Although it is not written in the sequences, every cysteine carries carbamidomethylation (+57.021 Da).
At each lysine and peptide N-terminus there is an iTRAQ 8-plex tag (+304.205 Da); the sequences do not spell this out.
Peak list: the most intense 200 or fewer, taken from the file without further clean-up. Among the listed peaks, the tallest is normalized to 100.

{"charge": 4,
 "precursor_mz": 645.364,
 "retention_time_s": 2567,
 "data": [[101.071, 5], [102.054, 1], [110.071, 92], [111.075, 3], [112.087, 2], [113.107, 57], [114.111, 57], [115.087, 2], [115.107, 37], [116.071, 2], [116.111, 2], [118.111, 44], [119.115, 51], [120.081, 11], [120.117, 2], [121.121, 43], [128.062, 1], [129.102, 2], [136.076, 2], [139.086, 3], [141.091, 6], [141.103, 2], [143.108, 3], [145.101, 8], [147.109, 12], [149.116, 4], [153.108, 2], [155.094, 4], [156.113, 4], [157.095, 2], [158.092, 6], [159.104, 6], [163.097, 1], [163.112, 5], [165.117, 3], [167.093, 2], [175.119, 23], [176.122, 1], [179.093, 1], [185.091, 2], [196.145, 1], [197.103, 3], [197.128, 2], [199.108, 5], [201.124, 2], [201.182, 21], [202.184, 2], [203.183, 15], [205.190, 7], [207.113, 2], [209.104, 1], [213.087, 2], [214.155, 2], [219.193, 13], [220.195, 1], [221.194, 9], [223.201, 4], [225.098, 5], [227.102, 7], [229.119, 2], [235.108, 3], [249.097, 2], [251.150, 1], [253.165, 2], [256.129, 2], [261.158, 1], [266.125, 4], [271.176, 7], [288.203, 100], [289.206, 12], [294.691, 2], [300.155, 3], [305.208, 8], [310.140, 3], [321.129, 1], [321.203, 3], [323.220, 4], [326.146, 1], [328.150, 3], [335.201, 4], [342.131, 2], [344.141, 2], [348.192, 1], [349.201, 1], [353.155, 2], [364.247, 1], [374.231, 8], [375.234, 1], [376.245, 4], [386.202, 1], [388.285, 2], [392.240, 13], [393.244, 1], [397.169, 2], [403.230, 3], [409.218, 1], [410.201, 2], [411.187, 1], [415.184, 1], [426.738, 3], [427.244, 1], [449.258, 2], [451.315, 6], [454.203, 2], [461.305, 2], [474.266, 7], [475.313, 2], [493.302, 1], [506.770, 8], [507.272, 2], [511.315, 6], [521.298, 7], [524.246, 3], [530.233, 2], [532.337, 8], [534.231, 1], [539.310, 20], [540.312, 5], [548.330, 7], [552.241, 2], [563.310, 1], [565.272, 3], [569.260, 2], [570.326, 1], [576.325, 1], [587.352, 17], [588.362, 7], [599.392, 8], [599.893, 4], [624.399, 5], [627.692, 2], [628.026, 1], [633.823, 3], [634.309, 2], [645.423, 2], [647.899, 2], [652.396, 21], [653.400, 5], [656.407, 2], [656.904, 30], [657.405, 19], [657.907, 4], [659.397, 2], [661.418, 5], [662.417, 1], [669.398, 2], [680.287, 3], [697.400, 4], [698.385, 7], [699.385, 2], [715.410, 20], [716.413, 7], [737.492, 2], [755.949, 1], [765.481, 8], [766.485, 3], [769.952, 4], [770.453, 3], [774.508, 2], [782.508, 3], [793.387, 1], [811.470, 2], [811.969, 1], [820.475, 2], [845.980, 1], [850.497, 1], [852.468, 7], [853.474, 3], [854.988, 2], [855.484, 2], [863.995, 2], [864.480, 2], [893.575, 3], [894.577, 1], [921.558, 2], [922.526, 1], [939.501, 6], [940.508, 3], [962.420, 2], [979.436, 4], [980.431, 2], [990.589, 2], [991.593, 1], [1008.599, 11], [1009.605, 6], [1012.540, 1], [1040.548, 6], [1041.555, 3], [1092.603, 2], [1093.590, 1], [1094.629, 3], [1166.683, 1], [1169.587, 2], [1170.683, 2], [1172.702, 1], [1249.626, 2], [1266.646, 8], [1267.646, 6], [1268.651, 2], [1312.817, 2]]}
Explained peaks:
Imm-Q 101.071
Imm-E 102.054
Imm-H 110.071
Imm-H isotope 111.075
Imm-R-17 112.087
tag reporter 113.107
tag reporter 114.111
tag reporter 115.107
tag reporter 116.111
tag reporter 118.111
tag reporter 119.115
tag reporter 120.117
tag reporter 121.121
y1-17 158.092
y1 175.119
y1 isotope 176.122
int(DP-28) 185.091
int(SH-28) 197.103
int(PE-28) 199.108
int(DL-28) 201.124
int(DP) 213.087
int(SH) 225.098
int(PE) 227.102
int(DL) 229.119
int(FL) 261.158
int(HQ) 266.125
y2-17 271.176
y2 288.203
y2 isotope 289.206
int(LAD) 300.155
int(PET-18) 310.140
int(TSH) 326.146
int(PET) 328.150
int(DPE) 342.131
y6-18^2 349.201
int(SHQ) 353.155
a1 364.247
y3-17 386.202
b1 392.240
b1 isotope 393.244
y3 403.230
int(PETS) 415.184
y7^2 426.738
int(TSHQ) 454.203
y4 474.266
a2 511.315
b2-18 521.298
b2 539.310
b2 isotope 540.312
int(KD) 548.330
int(PETSH) 552.241
y5-17 570.326
y5 587.352
b5^2 599.392
b5^2 isotope 599.893
a3 624.399
y11^2 633.823
b6-18^2 647.899
b3 652.396
b3 isotope 653.400
b6^2 656.904
b6^2 isotope 657.405
b6^2 2nd isotope 657.907
int(LKD) 661.418
int(LKD) isotope 662.417
y6-18 697.400
y6-17 698.385
y6-17 isotope 699.385
y6 715.410
y6 isotope 716.413
b4 765.481
b4 isotope 766.485
b8^2 769.952
b8^2 isotope 770.453
b9-18^2 811.470
b9-18^2 isotope 811.969
b9^2 820.475
y7 852.468
y7 isotope 853.474
b10-18^2 854.988
b10-18^2 isotope 855.484
b10^2 863.995
y8 939.501
y8 isotope 940.508
y9 1040.548
y9 isotope 1041.555
y10 1169.587
y11-17 1249.626
y11 1266.646
y11 isotope 1267.646
y11 2nd isotope 1268.651
b6 1312.817
Suggested sequence: SFLLKDPETSHQLADLR (99%)
Chemical formula: C101[13C]14H188N30[15N]2O34
Monoisotopic mass: 2577.4376 Da
Matched intensity: 72%
Bonds covered: 16 of 16
Protein match: Serine hydroxymethyltransferase (SHMT2, A0A452DPN1)
Position in protein: 468-484
Protein's organism: Capra hircus
Precursor neutral mass: 2577.427 Da
Residues the ladder does not order: none

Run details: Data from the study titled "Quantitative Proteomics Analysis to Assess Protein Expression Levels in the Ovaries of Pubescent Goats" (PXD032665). Sample source (organism): Capra hircus. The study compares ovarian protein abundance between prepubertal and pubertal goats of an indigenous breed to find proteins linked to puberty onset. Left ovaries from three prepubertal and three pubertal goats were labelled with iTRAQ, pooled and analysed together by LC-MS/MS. Experimental condition: strain: Anhui white goat; material: ovary; itraq mix: prepubertal and pubertal ovaries. Protease used: trypsin. The spectra were recorded on Q Exactive HF.